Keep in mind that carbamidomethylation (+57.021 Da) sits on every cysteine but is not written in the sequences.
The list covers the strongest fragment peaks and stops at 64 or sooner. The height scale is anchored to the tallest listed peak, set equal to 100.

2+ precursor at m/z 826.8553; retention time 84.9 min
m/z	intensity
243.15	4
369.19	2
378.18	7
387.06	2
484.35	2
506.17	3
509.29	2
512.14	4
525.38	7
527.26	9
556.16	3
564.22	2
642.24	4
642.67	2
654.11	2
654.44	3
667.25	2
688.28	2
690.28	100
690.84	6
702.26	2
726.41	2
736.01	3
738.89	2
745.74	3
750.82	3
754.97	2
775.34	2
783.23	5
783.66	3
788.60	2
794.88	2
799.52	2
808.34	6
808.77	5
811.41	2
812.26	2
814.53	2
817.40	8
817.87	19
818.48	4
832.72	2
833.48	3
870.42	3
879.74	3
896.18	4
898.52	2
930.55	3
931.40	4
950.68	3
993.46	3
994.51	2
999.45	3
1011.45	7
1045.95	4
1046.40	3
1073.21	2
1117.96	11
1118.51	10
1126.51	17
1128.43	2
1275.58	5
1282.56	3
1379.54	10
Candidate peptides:
* SGEPGVDDLEEFCAK | confident, 99%
Modified residues: only the fixed ones
Elemental formula: C69H105N17O28S
Taxon: Prymnesium parvum
Precursor neutral mass: 1651.696 Da
Assignments: 378.18: y_3, 509.29: b_6-H2O, 525.38: y_4, 527.26: b_6, 642.24: b_7, 654.44: y_5, 690.28: y_12++, 817.87: precursor-H2O++, 870.42: b_9, 993.46: y_8-H2O, 999.45: b_10, 1011.45: y_8, 1126.51: y_9, 1128.43: b_11, 1275.58: b_12, 1282.56: y_11, 1379.54: y_12

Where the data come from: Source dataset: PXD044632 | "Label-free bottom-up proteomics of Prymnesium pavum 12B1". The sample is from Prymnesium parvum. Sample conditions: strain: 12B1; material: lyophilized cell pellet; extract: tryptic peptides (urea/SDS lysate). Protein digestion was performed with trypsin. Fragmentation was carried out by CID, with Orbitrap Fusion as the instrument. Expect fragment mass errors of up to 0.5 m/z.